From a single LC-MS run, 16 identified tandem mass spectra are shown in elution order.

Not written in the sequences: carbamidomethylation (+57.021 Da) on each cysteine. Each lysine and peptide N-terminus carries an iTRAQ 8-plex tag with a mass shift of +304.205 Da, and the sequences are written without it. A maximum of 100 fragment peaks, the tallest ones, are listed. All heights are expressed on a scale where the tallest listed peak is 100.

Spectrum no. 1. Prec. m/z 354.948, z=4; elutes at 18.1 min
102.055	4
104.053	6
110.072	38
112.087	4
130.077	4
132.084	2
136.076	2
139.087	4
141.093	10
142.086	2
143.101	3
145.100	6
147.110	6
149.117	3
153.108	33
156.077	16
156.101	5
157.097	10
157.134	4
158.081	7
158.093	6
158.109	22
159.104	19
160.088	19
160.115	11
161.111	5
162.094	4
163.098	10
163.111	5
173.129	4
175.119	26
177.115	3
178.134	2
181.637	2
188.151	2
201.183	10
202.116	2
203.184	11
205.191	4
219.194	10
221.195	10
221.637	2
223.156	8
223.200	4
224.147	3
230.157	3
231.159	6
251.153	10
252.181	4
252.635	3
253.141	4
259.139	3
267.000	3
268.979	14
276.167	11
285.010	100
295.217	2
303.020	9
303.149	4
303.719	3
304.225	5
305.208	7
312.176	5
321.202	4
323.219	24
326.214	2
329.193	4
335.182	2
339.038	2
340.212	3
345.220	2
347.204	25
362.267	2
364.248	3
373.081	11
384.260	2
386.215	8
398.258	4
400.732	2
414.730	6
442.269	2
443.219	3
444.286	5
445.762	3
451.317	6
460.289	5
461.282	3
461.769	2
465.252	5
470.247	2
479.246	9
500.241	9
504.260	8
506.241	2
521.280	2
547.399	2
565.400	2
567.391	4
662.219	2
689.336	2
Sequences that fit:
#1 HLTDGEIATR (0.99)
PTMs: only the fixed ones
Precursor neutral mass: 1415.763 Da
Matched peaks:
102.055  immonium E
110.072  immonium H
112.087  immonium R-NH3
158.093  y1-NH3
175.119  y1
221.637  b1++
259.139  y2-NH3
276.167  y2
329.193  y3-H2O
347.204  y3
386.215  b4++
414.730  b5++
442.269  b1
460.289  y4
470.247  b6-H2O++
479.246  b6++

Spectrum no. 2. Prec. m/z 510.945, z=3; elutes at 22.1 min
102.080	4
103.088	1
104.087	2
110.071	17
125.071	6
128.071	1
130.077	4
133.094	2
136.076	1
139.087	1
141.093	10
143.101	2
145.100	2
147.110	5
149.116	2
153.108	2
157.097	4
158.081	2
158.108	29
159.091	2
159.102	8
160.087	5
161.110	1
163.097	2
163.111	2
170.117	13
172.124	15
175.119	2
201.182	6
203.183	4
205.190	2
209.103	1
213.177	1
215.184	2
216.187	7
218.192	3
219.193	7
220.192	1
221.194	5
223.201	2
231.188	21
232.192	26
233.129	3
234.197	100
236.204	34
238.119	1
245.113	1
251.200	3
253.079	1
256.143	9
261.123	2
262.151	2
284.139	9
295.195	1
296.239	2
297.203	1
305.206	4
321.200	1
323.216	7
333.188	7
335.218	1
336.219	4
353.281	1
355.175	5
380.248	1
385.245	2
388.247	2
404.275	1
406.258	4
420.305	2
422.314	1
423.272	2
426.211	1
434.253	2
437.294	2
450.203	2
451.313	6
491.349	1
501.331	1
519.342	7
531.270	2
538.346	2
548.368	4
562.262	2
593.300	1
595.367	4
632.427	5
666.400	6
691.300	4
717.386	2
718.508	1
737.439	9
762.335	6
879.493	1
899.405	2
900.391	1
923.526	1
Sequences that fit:
#1 TIIHAENDSRA (0.90)
PTMs: only the fixed ones
Precursor neutral mass: 1529.813 Da
Matched peaks:
110.071  immonium H
333.188  y3
385.245  b4++
406.258  b1
450.203  y8++
491.349  a2
501.331  b2-H2O
519.342  b2
562.262  y5
632.427  b3
691.300  y6
762.335  y7
899.405  y8

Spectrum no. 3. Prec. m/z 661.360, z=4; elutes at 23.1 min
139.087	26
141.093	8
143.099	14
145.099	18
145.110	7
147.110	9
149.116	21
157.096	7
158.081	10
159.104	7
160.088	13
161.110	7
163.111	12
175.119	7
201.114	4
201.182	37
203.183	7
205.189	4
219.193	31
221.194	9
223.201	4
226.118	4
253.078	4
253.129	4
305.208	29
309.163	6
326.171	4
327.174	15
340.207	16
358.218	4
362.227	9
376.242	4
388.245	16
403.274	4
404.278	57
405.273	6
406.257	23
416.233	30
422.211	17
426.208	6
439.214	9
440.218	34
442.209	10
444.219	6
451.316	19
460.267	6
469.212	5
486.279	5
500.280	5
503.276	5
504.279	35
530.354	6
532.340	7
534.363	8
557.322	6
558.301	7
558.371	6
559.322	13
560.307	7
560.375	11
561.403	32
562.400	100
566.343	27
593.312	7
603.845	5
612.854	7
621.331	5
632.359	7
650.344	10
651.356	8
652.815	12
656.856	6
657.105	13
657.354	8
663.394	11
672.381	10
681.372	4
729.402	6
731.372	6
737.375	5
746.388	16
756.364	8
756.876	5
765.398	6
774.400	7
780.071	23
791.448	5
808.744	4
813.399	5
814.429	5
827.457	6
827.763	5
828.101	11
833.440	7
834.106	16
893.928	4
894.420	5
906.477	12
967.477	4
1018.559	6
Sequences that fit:
#1 TPGRDPQENPDNVVRPDK (0.99)
PTMs: only the fixed ones
Precursor neutral mass: 2641.411 Da
Matched peaks:
406.257  b1
416.233  b5++
451.316  y1
532.340  a3
566.343  y2
593.312  b8++
656.856  prec-H2O++++
657.105  prec-NH3++++
657.354  prec-NH3++++ M+1
663.394  y3
672.381  y9++
729.402  y10++
731.372  b17+++
746.388  y17+++
756.364  b11++
813.399  b12++
814.429  b5-NH3
906.477  y13++

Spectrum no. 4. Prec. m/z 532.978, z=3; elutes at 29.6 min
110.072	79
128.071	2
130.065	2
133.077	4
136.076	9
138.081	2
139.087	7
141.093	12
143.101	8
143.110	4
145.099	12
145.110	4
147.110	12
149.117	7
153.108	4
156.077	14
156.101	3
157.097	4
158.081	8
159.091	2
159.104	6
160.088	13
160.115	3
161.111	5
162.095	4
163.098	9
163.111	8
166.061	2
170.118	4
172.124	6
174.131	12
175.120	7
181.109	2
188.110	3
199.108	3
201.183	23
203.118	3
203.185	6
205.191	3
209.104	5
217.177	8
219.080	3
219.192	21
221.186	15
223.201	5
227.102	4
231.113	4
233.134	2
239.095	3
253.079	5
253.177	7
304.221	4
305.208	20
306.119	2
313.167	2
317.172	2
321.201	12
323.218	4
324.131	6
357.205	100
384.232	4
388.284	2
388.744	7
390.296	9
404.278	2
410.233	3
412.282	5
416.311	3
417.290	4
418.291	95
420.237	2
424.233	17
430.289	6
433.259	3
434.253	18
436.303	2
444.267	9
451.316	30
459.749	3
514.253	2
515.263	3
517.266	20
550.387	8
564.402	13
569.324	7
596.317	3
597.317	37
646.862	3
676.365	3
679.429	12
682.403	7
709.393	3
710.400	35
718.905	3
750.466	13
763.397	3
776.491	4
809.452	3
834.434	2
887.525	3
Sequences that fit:
#1 EYIHADIK (0.99)
PTMs: only the fixed ones
Precursor neutral mass: 1595.912 Da
Matched peaks:
110.072  immonium H
136.076  immonium Y
324.131  int(HAD)
424.233  b4++
434.253  b1
444.267  y5++
451.316  y1
459.749  b5++
517.266  b6++
564.402  y2
569.324  a2
597.317  b2
679.429  y3
682.403  a3
710.400  b3
750.466  y4
887.525  y5

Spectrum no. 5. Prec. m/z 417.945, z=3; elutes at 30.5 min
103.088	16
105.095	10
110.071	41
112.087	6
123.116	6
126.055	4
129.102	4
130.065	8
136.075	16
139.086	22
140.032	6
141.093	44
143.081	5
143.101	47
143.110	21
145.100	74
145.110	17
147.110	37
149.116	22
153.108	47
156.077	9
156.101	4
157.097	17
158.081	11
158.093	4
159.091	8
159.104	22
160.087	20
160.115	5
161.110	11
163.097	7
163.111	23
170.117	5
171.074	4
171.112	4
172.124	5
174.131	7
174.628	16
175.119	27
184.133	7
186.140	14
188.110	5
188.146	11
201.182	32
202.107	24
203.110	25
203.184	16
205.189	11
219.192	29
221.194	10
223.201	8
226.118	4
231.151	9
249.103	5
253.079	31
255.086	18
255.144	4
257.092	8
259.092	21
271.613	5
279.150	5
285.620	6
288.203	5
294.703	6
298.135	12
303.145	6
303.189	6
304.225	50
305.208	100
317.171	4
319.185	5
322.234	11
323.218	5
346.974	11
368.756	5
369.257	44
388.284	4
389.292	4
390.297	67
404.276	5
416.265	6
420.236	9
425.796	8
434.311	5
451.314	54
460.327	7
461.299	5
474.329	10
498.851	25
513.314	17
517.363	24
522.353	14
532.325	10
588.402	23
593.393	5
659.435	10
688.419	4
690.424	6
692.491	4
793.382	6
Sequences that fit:
#1 VLAAAAK (0.90)
PTMs: only the fixed ones
Precursor neutral mass: 1250.813 Da
Matched peaks:
404.276  b1
416.265  y6-NH3++
451.314  y1
517.363  b2
522.353  y2
588.402  b3
593.393  y3
659.435  b4

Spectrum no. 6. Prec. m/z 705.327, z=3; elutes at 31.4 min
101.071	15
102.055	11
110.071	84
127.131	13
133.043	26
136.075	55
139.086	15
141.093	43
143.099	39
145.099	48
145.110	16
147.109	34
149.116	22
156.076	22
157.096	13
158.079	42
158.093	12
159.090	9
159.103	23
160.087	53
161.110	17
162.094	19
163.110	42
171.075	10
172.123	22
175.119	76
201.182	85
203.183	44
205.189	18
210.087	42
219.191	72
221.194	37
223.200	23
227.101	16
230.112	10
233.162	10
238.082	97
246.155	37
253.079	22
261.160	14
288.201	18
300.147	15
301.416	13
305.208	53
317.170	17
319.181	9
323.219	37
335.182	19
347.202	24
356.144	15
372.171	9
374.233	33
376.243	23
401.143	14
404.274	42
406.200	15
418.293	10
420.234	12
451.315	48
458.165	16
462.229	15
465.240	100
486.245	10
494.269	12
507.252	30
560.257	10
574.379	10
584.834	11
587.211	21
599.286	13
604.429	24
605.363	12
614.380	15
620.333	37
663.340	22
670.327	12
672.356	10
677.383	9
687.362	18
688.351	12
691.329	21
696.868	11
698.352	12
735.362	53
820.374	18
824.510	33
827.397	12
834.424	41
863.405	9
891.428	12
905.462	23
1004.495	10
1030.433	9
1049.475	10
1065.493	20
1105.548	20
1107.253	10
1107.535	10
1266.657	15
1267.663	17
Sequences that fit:
#1 CPEETQCAVDLTSGSR (0.99)
PTMs: only the fixed ones
Precursor neutral mass: 2112.959 Da
Matched peaks:
101.071  immonium Q
102.055  immonium E
133.043  immonium C(cam)
158.093  y1-NH3
160.087  y3++
175.119  y1
305.208  cleaved tag
356.144  int(PEE)
406.200  y4
465.240  b1
507.252  y5
620.333  y6
663.340  a3
691.329  b3
735.362  y7
820.374  b4
834.424  y8
905.462  y9
1049.475  b6
1065.493  y10

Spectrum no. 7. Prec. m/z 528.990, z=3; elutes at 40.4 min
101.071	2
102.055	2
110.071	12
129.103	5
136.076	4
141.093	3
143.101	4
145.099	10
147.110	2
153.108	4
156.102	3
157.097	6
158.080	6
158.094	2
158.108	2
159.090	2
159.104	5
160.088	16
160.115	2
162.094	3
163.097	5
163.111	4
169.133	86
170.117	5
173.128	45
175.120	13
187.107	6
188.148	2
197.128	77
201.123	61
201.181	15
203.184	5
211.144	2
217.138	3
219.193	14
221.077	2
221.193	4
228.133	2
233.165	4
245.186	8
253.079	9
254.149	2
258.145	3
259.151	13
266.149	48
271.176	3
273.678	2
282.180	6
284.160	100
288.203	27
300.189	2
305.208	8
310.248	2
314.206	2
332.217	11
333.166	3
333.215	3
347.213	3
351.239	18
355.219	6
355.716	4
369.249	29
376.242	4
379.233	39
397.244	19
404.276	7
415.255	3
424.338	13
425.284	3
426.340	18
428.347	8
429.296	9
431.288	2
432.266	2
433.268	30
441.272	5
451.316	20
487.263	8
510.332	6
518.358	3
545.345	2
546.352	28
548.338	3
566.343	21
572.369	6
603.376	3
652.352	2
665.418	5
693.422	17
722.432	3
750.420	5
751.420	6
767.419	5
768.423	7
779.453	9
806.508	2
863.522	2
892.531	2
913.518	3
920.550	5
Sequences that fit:
#1 QIFLGGVDK (0.90)
PTMs: only the fixed ones
Precursor neutral mass: 1583.948 Da
Matched peaks:
101.071  immonium Q
333.215  y3++
433.268  b1
451.316  y1
518.358  a2
546.352  b2
548.338  y2-H2O
566.343  y2
665.418  y3
693.422  b3
722.432  y4
779.453  y5
806.508  b4
863.522  b5
892.531  y6
920.550  b6

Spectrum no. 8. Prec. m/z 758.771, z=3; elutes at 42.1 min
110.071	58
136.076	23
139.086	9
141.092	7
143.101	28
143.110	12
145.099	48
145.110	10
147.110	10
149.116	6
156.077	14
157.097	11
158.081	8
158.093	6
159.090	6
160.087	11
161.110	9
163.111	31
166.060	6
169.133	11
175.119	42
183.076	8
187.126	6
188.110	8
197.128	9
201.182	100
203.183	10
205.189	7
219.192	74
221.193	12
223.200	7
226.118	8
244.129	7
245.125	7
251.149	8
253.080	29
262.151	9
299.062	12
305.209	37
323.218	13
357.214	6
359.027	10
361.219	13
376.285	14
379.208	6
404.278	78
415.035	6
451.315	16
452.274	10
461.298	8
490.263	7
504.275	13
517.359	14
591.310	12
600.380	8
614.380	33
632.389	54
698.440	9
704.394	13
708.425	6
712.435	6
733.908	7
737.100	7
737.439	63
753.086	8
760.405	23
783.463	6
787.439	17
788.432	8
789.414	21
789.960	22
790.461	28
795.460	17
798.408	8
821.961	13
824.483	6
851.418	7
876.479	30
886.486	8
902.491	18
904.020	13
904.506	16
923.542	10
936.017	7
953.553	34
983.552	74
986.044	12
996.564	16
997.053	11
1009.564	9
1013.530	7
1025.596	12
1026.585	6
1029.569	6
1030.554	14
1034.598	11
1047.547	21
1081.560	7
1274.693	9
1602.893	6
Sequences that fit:
#1 VLDYKPVM[Oxidation]ITEVSR (0.99)
PTMs: oxidation on M8
Precursor neutral mass: 2273.291 Da
Matched peaks:
136.076  immonium Y
158.093  y1-NH3
175.119  y1
245.125  y2-NH3
262.151  y2
361.219  y3
376.285  a1
404.278  b1
490.263  y4
517.359  b2
591.310  y5
614.380  b5++
632.389  b3
704.394  y6
712.435  b7++
737.439  prec-CH4SO+++
753.086  prec-NH3+++
789.960  y11-CH4SO++
790.461  y11-CH4SO++ M+1
795.460  b4
821.961  y11++
824.483  int(LDYK)
851.418  y7
904.020  y13-CH4SO++
936.017  y13++
983.552  y9-CH4SO
1047.547  y9

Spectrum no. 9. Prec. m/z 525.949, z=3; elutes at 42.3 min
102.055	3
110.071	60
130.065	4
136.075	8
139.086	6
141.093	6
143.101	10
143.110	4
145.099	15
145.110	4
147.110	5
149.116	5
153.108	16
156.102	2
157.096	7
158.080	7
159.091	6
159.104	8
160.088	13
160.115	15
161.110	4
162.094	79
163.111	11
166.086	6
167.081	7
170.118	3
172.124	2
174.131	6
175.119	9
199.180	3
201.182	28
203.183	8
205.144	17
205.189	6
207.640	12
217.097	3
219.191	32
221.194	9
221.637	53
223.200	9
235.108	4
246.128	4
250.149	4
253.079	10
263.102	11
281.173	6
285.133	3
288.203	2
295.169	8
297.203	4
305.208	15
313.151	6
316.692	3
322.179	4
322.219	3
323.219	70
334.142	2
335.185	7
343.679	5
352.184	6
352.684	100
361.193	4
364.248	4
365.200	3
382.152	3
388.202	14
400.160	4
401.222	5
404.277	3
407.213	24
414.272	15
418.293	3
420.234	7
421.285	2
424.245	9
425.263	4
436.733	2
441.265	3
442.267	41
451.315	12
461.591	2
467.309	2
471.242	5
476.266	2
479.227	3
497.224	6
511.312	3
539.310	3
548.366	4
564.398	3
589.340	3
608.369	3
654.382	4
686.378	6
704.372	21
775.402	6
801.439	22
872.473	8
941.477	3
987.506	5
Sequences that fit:
#1 HFDVSFNHLR (0.99)
PTMs: only the fixed ones
Precursor neutral mass: 1574.825 Da
Matched peaks:
110.071  immonium H
175.119  y1
221.637  b1++
288.203  y2
295.169  b2++
343.679  b3-H2O++
352.684  b3++
414.272  a1
425.263  y3
436.733  y7++
442.267  b1
539.310  y4
589.340  b2
686.378  y5
704.372  b3
872.473  y7
987.506  y8

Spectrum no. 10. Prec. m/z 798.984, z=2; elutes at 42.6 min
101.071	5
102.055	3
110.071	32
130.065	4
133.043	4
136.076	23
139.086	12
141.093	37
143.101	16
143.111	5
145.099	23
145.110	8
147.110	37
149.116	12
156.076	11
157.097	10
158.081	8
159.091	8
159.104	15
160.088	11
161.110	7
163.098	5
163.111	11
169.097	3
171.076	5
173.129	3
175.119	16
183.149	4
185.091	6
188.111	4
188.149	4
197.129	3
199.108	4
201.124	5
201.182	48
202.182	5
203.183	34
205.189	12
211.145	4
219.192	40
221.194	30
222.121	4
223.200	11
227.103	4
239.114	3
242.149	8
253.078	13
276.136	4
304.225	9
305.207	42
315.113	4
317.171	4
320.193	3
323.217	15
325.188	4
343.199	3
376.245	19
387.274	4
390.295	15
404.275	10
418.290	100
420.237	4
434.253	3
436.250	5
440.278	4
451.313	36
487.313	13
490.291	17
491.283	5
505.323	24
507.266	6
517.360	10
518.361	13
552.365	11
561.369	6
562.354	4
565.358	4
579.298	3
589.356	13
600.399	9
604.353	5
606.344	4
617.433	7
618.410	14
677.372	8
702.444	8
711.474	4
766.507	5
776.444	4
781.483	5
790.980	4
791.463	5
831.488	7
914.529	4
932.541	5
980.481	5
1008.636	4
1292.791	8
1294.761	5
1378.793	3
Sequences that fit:
#1 ANVLETITK (0.90)
PTMs: only the fixed ones
Precursor neutral mass: 1595.953 Da
Matched peaks:
102.055  immonium E
376.245  b1
451.313  y1
490.291  b2
552.365  y2
561.369  a3
589.356  b3
702.444  b4
766.507  y4
831.488  b5
914.529  b6-H2O
932.541  b6
1008.636  y6

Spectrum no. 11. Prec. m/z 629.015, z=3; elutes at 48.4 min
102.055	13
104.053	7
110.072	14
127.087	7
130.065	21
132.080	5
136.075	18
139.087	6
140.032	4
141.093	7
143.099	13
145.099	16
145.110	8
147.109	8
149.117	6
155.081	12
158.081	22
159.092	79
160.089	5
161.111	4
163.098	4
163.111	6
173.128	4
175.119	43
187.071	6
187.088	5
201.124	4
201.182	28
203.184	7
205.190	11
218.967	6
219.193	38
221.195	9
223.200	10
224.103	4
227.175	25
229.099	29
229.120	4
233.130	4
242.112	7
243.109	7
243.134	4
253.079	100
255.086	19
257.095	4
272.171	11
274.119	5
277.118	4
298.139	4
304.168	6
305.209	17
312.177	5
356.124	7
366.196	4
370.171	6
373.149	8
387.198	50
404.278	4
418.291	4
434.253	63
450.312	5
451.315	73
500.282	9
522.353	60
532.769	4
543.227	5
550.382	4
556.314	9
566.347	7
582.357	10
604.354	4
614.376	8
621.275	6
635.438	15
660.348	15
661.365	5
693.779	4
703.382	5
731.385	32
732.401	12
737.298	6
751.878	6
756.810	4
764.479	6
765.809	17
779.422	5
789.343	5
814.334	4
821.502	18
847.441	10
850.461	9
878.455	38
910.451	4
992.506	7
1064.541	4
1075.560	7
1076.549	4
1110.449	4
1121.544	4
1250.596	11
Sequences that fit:
#1 EPEAFWGEIAK (0.99)
PTMs: only the fixed ones
Precursor neutral mass: 1884.023 Da
Matched peaks:
102.055  immonium E
159.092  immonium W
298.139  int(PEA)
373.149  int(WGE)
434.253  b1
451.315  y1
522.353  y2
635.438  y3
660.348  b3
731.385  b4
764.479  y4
821.502  y5
850.461  a5
878.455  b5
1064.541  b6
1121.544  b7
1250.596  b8

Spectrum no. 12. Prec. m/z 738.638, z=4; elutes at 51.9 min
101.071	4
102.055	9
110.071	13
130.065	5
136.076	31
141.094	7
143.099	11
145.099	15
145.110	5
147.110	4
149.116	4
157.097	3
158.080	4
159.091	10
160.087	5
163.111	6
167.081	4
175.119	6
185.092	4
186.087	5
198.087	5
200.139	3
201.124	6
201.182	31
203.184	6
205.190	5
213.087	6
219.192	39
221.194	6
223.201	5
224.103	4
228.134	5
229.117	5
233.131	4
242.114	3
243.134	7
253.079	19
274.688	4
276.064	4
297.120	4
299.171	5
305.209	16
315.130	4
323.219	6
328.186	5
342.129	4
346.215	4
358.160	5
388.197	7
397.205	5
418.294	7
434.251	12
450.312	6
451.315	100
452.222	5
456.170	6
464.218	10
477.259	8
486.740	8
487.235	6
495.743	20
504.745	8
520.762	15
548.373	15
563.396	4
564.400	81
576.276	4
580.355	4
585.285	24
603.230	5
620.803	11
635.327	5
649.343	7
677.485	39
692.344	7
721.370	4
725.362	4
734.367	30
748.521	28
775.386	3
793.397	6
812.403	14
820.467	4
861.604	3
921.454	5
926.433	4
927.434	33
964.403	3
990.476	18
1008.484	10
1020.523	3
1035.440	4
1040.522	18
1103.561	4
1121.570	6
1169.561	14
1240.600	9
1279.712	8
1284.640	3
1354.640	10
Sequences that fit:
#1 GDGTGTQSIYGPSFPDENFILK (0.99)
PTMs: only the fixed ones
Precursor neutral mass: 2950.523 Da
Matched peaks:
101.071  immonium Q
102.055  immonium E
136.076  immonium Y
224.103  int(GPS-H2O)
242.114  int(GPS)
305.209  cleaved tag
342.129  int(PDE)
451.315  y1
456.170  int(PDEN)
477.259  b2
564.400  y2
635.327  b4
677.485  y3
692.344  b5
775.386  b6-H2O
793.397  b6
921.454  b7
990.476  b8-H2O
1008.484  b8
1103.561  b9-H2O
1121.570  b9
1279.712  y8
1284.640  b10
Probable second peptide in the scan: ENTYDLEANLALLK (3+), giving b3 649.343, y4 748.521, b4 812.403, y5 861.604, b5 927.434, b6 1040.522, b7 1169.561, b8 1240.600, b9 1354.640

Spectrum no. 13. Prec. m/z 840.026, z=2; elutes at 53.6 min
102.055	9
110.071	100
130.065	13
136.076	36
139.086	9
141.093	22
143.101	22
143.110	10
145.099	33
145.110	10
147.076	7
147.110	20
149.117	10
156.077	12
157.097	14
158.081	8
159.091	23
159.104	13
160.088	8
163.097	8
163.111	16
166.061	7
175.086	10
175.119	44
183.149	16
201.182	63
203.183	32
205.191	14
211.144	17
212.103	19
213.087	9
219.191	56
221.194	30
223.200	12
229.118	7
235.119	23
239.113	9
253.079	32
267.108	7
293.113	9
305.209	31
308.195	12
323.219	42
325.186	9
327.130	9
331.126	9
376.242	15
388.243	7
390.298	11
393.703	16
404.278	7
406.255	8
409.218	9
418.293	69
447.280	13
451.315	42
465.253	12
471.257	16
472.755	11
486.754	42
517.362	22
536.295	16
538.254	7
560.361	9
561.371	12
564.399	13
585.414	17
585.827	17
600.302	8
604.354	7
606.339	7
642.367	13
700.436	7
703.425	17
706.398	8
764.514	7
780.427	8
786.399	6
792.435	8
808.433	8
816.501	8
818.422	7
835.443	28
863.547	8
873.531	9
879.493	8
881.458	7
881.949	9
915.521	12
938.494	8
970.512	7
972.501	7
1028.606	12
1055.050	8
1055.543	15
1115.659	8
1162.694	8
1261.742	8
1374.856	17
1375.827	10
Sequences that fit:
#1 LVGELGLELK (0.90)
PTMs: only the fixed ones
Precursor neutral mass: 1678.037 Da
Matched peaks:
102.055  immonium E
305.209  cleaved tag
390.298  a1
418.293  b1
451.315  y1
517.362  b2
564.399  y2
703.425  b4
863.547  y5
873.531  b6
1115.659  b8
1162.694  y8

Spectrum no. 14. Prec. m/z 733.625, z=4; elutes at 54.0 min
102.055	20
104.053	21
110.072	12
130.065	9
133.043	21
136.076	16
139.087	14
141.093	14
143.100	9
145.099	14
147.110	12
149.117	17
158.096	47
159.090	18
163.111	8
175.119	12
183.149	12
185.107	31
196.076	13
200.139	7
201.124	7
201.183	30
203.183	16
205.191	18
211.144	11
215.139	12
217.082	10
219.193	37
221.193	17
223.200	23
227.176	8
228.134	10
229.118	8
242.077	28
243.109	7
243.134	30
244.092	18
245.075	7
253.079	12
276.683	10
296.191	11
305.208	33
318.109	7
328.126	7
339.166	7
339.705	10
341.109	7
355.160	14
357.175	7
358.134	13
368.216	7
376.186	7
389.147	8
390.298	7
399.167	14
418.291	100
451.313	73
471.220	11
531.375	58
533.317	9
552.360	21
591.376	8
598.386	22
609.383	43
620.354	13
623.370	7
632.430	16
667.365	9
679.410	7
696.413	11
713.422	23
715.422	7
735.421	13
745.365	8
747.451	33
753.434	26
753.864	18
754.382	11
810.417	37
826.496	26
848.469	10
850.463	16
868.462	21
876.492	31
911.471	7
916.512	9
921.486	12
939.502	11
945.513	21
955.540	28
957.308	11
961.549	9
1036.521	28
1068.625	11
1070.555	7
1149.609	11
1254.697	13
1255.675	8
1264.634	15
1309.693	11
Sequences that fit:
#1 IITDECLDQNLLEMADGSGTK (0.99)
PTMs: only the fixed ones
Precursor neutral mass: 2930.471 Da
Matched peaks:
102.055  immonium E
104.053  immonium M
133.043  immonium C(cam)
244.092  int(ADG)
276.683  y2++
296.191  y3-H2O++
305.208  cleaved tag
318.109  int(MAD)
339.705  y4-H2O++
357.175  int(LDQ)
358.134  int(DQN)
368.216  y5-H2O++
389.147  int(CLD)
390.298  a1
418.291  b1
451.313  y1
471.220  int(LDQN)
531.375  b2
552.360  y2
591.376  y3-H2O
609.383  y3
632.430  b3
696.413  y4
735.421  y5-H2O
747.451  b4
753.434  y5
850.463  y6-H2O
868.462  y6
876.492  b5
921.486  y7-H2O
939.502  y7
1036.521  b6
1149.609  b7
1264.634  b8

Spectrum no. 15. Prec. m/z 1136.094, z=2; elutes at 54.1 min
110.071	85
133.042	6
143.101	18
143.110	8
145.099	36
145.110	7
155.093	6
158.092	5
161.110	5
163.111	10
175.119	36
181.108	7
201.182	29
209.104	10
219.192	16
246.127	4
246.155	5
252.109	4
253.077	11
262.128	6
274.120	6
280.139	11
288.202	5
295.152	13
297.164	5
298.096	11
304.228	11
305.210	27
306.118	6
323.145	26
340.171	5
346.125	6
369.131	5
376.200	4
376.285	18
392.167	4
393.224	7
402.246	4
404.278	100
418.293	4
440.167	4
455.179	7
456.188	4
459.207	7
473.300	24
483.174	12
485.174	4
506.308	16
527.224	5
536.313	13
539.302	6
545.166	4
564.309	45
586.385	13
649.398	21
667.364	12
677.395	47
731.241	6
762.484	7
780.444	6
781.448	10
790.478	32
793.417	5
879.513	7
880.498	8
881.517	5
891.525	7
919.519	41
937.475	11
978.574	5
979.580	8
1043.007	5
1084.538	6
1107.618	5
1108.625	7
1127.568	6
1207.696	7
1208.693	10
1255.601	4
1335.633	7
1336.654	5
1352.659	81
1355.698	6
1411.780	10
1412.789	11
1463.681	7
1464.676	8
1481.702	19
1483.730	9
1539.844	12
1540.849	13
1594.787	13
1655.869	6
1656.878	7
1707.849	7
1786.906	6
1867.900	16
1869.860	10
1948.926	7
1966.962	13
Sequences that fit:
#1 VCLIEPGNFGSGTELFAR (0.99)
PTMs: only the fixed ones
Precursor neutral mass: 2270.173 Da
Matched peaks:
133.042  immonium C(cam)
158.092  y1-NH3
175.119  y1
246.127  int(CL-CO)
246.155  y2
274.120  int(CL)
305.210  cleaved tag
376.200  y3-NH3
376.285  a1
393.224  y3
404.278  b1
506.308  y4
536.313  a2
564.309  b2
649.398  a3
677.395  b3
762.484  a4
790.478  b4
793.417  y7
891.525  a5
919.519  b5
937.475  y9
1084.538  y10
1127.568  prec-NH3++
1255.601  y12
1335.633  y13-NH3
1352.659  y13
1463.681  y14-H2O
1464.676  y14-NH3
1481.702  y14
1594.787  y15
1707.849  y16
1867.900  y17

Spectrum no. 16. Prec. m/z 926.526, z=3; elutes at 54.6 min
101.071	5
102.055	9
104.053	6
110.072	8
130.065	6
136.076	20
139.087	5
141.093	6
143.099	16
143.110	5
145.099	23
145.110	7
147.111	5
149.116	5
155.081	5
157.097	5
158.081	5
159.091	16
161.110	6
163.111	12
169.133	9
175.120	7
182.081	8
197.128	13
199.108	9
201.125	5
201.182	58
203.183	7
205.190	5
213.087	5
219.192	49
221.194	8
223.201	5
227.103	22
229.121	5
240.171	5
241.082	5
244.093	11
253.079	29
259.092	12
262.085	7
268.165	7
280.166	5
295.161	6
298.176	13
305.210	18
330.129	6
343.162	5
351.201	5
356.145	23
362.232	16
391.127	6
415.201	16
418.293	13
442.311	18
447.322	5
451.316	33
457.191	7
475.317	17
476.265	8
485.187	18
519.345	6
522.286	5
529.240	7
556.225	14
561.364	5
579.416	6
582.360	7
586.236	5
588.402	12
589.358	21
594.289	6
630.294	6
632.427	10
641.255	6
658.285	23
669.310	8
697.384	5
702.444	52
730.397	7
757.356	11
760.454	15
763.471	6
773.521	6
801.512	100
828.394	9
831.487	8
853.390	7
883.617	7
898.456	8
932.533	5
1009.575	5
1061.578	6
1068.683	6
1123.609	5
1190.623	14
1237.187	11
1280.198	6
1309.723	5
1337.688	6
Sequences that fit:
#1 GLLGDATEEFVETLDKK (0.90)
PTMs: only the fixed ones
Precursor neutral mass: 2776.556 Da
Matched peaks:
102.055  immonium E
305.210  cleaved tag
362.232  b1
442.311  y2++
447.322  a2
451.316  y1
475.317  b2
588.402  b3
760.454  b5
831.487  b6
883.617  y2
932.533  b7
1009.575  y12++
1061.578  b8
1190.623  b9
1337.688  b10

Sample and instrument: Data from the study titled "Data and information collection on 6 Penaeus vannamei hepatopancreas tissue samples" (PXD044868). The sample is from Penaeus vannamei. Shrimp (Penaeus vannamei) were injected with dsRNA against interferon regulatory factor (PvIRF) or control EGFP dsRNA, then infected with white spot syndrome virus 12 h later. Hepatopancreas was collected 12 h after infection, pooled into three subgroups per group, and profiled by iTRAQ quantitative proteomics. Recorded for this sample: material: hepatopancreas; treatment: white spot syndrome virus infection; time: 12 h post infection. enzyme=trypsin. MS used: Q Exactive HF.